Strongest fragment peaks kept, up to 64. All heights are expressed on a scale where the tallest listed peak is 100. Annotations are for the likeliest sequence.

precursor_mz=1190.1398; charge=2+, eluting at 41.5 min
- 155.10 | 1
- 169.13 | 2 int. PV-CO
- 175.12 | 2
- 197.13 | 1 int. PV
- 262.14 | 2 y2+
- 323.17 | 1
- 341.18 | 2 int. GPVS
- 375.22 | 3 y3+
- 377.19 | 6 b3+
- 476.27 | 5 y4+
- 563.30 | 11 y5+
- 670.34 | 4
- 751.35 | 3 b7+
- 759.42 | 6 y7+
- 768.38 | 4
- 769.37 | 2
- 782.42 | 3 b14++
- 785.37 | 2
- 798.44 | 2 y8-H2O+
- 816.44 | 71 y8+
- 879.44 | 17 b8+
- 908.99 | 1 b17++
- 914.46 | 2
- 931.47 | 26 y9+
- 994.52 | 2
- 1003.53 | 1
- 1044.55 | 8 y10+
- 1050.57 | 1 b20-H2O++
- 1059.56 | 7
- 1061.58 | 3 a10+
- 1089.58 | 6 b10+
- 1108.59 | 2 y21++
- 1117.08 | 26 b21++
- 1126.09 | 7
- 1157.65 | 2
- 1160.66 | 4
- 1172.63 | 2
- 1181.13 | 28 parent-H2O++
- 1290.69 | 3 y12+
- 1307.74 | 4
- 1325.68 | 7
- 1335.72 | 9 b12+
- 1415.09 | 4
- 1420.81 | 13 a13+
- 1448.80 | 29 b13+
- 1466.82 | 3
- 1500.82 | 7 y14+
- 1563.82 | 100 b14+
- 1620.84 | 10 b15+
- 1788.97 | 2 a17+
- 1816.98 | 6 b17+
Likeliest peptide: YGRPGGYKPIVFIN[+0.9840]GPVSTLDK (confidence 99%)
Modified residues: deamidation on N14
Formula: C111H171N27O31
Calculated mass: 2378.2634 Da
Precursor mass error: +0.7 ppm
Share of listed intensity explained: 87%
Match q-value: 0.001
From protein: alpha,alpha-trehalose-phosphate synthase (UDP-forming) (AT9943_LOCUS7066, A0A7G2EA07)
Location: 395-416
Neutral mass: 2378.265 Da

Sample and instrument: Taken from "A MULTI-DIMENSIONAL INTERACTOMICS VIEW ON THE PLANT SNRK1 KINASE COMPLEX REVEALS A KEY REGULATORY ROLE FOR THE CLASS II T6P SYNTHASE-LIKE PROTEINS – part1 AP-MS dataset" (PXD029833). The biological material was derived from Arabidopsis thaliana. The peptides come from proteins digested with trypsin.